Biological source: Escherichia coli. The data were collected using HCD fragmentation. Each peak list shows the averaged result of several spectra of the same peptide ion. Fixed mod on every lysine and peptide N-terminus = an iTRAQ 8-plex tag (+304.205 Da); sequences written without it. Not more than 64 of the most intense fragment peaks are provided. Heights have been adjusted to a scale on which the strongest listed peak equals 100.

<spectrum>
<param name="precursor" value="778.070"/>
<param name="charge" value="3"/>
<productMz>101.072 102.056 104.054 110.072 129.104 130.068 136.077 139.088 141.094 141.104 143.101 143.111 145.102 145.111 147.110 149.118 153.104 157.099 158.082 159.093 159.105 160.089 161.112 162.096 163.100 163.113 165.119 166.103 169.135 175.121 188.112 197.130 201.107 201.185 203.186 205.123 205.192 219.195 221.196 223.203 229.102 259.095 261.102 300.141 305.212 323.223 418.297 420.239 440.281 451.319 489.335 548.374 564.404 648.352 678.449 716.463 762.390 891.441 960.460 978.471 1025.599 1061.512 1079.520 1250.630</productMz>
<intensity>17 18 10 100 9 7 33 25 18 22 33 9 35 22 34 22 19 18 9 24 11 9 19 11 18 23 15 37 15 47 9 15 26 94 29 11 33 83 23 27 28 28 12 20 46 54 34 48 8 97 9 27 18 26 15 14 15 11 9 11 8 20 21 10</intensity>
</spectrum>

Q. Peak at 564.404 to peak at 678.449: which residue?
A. The match is asparagine (N): gap 114.045, residue mass 114.043.

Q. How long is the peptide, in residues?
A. 15 amino acid residues.

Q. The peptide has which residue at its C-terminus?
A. Lysine, i.e. K.

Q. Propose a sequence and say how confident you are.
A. DLN[+0.9840]NESTPMAFENIK - 0.95 / DLNN[+0.9840]ESTPMAFENIK - 0.05
Same sequence; the site is what is uncertain.

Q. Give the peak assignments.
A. imm(E) = 102.056 | imm(M) = 104.054 | cleaved tag = 305.212 | b1 = 420.239 | y1 = 451.319 | y2 = 564.404 | b3 = 648.352 | y3 = 678.449 | b4 = 762.390 | b5 = 891.441 | b6-H2O = 960.460 | b6 = 978.471 | y6 = 1025.599 | b7-H2O = 1061.512 | b7 = 1079.520

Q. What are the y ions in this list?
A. y1, y2, y3 and y6.

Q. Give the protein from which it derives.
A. Uncharacterized lipoprotein YdcL (ydcL, P64451), residues 190 to 204.

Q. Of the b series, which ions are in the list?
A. b1, b3, b4, b5, b6 and b7.

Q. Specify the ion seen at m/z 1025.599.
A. The annotation at m/z 1025.599 is y6, which stands for the last 6 residues (AFENIK), charge 1+.